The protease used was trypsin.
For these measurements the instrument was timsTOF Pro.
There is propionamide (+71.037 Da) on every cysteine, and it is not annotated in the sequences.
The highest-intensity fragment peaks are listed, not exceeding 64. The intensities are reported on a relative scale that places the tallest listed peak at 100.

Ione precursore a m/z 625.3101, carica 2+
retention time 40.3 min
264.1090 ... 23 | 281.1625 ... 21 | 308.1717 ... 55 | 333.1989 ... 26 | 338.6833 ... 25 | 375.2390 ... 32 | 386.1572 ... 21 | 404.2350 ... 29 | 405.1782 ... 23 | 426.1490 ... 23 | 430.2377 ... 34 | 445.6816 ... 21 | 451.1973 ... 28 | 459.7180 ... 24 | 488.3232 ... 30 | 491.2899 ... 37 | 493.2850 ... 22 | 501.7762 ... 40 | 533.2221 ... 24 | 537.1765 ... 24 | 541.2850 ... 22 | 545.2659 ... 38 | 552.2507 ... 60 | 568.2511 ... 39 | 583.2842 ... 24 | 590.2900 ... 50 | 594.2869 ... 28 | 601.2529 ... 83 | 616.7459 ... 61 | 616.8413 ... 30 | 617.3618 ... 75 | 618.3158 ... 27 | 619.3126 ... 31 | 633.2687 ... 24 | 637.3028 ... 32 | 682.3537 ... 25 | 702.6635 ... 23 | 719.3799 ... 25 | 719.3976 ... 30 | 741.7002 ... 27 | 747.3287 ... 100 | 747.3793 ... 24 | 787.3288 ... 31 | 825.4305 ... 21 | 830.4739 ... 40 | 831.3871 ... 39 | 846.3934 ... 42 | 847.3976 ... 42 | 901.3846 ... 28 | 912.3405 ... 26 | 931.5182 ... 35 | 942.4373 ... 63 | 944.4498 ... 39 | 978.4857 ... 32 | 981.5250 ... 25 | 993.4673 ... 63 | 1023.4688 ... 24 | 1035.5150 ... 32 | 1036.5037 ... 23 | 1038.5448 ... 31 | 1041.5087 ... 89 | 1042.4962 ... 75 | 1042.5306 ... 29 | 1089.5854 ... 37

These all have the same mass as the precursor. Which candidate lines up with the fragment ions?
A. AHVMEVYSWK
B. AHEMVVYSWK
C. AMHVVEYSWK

A
Looking at matched b and y ions, we get 7 for A, 5 for B and 2 for C.

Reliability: very strong
Peak assignments: 1041.5087 -> y8, 942.4373 -> y7, 552.2507 -> b9^2, 308.1717 -> b3, 568.2511 -> b5, 682.3537 -> y5, 583.2842 -> y4